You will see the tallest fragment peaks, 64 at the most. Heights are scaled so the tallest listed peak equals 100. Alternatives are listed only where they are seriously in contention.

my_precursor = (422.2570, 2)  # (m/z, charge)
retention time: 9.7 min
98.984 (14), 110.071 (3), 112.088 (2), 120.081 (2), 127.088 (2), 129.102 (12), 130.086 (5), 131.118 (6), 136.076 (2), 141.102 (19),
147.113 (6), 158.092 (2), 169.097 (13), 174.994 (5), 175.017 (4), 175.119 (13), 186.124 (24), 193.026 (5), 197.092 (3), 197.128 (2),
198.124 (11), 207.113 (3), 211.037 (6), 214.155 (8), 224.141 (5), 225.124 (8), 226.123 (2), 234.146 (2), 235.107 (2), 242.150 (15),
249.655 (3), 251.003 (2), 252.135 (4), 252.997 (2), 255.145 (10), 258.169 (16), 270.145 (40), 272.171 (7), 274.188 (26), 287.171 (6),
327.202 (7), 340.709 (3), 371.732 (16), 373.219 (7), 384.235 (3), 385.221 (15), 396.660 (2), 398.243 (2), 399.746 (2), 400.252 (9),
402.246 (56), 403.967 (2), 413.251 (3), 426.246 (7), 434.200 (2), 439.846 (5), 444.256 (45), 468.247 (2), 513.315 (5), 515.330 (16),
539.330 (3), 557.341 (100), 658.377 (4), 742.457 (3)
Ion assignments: y1 = 175.119; y2 = 272.171; y3 = 373.219; y4 = 444.256; y5 = 557.341; y6 = 742.457; y6++ = 371.732; b2 = 287.171; b3 = 400.252; y1-NH3 = 158.092; y2-NH3 = 255.145; y4-H2O = 426.246; y5-H2O = 539.330; b2-NH3 = 270.145; precursor-H2O++ = 413.251; R-NH3 immonium = 112.088
Candidates, best first:
1. TK(cam)IATPR (confidence 0.90)
Modifications: carbamidomethylation on K2
Formula: C36H66N12O11
Calculated monoisotopic mass: 842.4974 Da
Precursor error: +2.4 ppm
Taxon: Homo sapiens

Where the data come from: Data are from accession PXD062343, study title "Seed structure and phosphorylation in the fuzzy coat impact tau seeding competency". The sample was sourced from Homo sapiens. Sample details: treatment: SAPK4 (MAPK13) kinase. Proteolytic enzyme: trypsin. Instrument: Orbitrap Exploris 480; fragmentation: HCD.